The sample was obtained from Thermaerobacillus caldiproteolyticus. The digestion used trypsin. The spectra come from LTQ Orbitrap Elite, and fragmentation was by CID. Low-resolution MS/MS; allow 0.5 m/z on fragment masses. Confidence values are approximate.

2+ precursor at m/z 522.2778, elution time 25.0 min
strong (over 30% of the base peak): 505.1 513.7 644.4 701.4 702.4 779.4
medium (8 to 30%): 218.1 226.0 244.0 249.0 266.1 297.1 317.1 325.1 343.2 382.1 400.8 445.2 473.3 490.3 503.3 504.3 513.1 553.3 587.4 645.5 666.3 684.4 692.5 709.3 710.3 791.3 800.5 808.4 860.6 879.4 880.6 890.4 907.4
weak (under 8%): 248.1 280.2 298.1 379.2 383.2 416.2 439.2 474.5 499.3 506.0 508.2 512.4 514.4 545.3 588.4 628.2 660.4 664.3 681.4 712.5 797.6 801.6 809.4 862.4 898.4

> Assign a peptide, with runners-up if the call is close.
ENVGGNGVVAK
Estimated confidence: 99%

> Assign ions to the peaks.
701.4 y8, 702.4 y8 M+1, 644.4 y7, 325.1 b3-H2O, 317.1 y3, 709.3 b8-H2O, 400.8 y9 2+, 808.4 b9-H2O, 800.5 y9, 218.1 y2, 473.3 y5, 382.1 b4-H2O, 244.0 b2, 879.4 b10-H2O, 343.2 b3, 684.4 y8-NH3, 587.4 y6, 226.0 b2-H2O, 553.3 b6-H2O, 645.5 y7 M+1, 439.2 b5-H2O, 416.2 y4, 801.6 y9 M+1, 588.4 y6 M+1, 628.2 b7